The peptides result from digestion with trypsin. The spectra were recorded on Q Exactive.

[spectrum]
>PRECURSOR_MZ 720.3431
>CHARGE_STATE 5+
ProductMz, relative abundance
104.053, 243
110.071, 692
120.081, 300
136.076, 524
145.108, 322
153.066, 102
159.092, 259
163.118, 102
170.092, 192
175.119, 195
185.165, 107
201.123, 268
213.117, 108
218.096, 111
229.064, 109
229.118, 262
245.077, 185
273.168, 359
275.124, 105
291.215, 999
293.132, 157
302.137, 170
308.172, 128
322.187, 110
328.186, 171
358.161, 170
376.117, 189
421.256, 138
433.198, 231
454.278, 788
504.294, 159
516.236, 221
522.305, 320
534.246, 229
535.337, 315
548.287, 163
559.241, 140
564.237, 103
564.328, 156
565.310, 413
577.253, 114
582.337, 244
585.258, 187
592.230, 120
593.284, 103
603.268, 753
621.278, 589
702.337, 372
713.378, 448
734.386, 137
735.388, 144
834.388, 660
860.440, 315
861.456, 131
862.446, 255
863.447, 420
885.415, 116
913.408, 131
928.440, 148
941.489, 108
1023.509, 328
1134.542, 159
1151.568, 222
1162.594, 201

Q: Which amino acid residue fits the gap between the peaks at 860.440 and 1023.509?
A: The spacing of 163.069 matches tyrosine (Y), whose residue mass is 163.063.

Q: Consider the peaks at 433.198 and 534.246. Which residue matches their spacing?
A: Between the peaks lies a gap of 101.048, matching threonine (T), for which the residue mass is 101.048.

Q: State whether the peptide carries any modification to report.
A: Yes, it is modified: an iTRAQ 4-plex tag on the N-terminus, carbamidomethylation on C2 and an iTRAQ 4-plex tag on K27.

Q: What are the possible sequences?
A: (itraq4)-QC(cam)TSVNMEDLVIAHHEMGHIQYFMQYK(itraq4) (confidence 99%)

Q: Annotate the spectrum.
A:
  291.22 y1 +K(itraq4)
  454.28 y2 +Y
  582.34 y3 +Q
  713.38 y4 +M
  860.44 y5 +F
  1023.51 y6 +Y
  1151.57 y7 +Q
  928.44 y13²⁺
  273.17 b1 +(itraq4)-Q
  433.20 b2 +C(cam)
  534.25 b3 +T
  621.28 b4 +S
  834.39 b6 +VN
  564.33 y3-H2O
  565.31 y3-NH3
  1134.54 y7-NH3
  516.24 b3-H2O
  603.27 b4-H2O
  702.34 b5-H2O
  593.28 a4
  201.12 int DL-CO
  229.12 int DL
  245.08 int ED
  275.12 int HH
  308.17 int GHI
  322.19 int IAH
  328.19 int DLV
  358.16 int EDL
  376.12 int MED
  421.26 int VIAH
  104.05 immonium M
  110.07 immonium H
  120.08 immonium F
  136.08 immonium Y
  145.11 cleaved tag

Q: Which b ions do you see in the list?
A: b1, b2, b3, b4 and b6.

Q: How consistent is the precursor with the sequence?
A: Calculation gives m/z 720.3456, hence an error of -3.5 ppm.

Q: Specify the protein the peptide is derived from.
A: Angiotensin-converting enzyme (Ace, P09470), residues 979 to 1005.